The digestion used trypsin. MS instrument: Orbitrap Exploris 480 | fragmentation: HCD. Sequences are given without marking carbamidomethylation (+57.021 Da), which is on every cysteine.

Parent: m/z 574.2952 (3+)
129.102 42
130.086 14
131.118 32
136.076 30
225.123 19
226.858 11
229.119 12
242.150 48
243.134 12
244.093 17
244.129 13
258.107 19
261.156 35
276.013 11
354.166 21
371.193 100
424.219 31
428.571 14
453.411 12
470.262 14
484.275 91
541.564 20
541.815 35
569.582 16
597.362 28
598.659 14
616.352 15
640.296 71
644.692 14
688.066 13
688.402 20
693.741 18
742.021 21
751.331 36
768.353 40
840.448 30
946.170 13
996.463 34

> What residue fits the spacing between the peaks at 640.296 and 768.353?
The peaks are 128.057 apart, matching glutamine (Q) with residue mass 128.059.

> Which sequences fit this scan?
{"LQELIQDLQSEYNK": "99%"}

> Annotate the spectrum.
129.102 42 y1-H2O
130.086 14 y1-NH3
131.118 32 n/a
136.076 30 immonium Y
225.123 19 b2-NH3
226.858 11 n/a
229.119 12 internal DL
242.150 48 b2
243.134 12 internal EL
244.093 17 internal QD
244.129 13 y2-NH3
258.107 19 internal QE
261.156 35 y2
276.013 11 n/a
354.166 21 b3-NH3
371.193 100 b3
424.219 31 y3
428.571 14 n/a
453.411 12 n/a
470.262 14 internal LIQD
484.275 91 b4
541.564 20 n/a
541.815 35 n/a
569.582 16 n/a
597.362 28 b5
598.659 14 n/a
616.352 15 n/a
640.296 71 y5
644.692 14 n/a
688.066 13 n/a
688.402 20 n/a
693.741 18 n/a
742.021 21 n/a
751.331 36 y6-NH3
768.353 40 y6
840.448 30 b7
946.170 13 n/a
996.463 34 y8

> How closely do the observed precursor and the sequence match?
Theoretical m/z = 574.2966, thus error = -2.4 ppm.

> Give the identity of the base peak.
The signal at m/z 371.193 is annotated b3: the first 3 residues (LQE), charge 1+.

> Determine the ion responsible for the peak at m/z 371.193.
The identity of the m/z 371.193 peak is b3: the first 3 residues (LQE), charge 1+.

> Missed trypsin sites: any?
The peptide contains none.